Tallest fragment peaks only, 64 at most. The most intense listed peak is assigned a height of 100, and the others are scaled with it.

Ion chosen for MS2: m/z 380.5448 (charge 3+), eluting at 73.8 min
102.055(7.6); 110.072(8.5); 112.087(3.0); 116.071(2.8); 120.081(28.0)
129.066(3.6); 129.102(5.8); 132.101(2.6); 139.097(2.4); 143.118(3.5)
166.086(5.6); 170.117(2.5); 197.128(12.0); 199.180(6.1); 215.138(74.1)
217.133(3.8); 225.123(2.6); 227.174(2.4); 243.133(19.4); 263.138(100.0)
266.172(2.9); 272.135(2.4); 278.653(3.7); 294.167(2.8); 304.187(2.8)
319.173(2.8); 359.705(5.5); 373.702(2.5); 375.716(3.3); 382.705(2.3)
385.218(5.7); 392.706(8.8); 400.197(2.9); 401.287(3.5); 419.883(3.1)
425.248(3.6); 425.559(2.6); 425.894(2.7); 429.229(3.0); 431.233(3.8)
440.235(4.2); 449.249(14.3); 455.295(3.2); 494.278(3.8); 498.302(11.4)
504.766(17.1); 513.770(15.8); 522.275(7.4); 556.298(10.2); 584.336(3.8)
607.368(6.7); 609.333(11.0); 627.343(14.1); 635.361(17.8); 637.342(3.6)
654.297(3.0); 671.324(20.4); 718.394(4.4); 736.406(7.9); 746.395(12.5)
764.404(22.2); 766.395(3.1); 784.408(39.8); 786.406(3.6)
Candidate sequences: {"IEILDRHPF": "99%"}
PTMs: none
Molecular formula: C53H82N14O14
Precursor mass error: -0.8 ppm
Cleavages seen: 8 of 8
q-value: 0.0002
From protein: Serine protease HTRA2, mitochondrial (HTRA2, O43464)
Organism: Homo sapiens
Residues the ladder does not order: none
Annotated peaks: 102.055 E immonium; 110.072 H immonium; 112.087 R-NH3 immonium; 120.081 F immonium; 166.086 y1; 199.180 int IL-CO; 215.138 a2; 225.123 b2-H2O; 227.174 int IL; 243.133 b2; 263.138 y2; 266.172 int RH-CO; 272.135 int DR; 278.653 y4++; 294.167 int RH; 385.218 int LDR; 392.706 y6++; 400.197 y3; 449.249 y7++; 498.302 int ILDR; 504.766 y8-H2O++; 513.770 y8++; 522.275 int LDRH; 556.298 y4; 654.297 y5-NH3; 671.324 y5; 766.395 y6-H2O; 784.408 y6

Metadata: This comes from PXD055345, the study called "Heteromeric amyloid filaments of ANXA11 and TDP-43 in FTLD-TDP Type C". Derived from Homo sapiens. Sample conditions: material: prefrontal cortex, sarkosyl-insoluble filament extract; clinical group: FTLD-TDP type C; extract: sarkosyl-insoluble, chymotrypsin digest; fraction: 4. Digestion: chymotrypsin. The measurements used Q Exactive Plus as the mass spectrometer and HCD for fragmentation.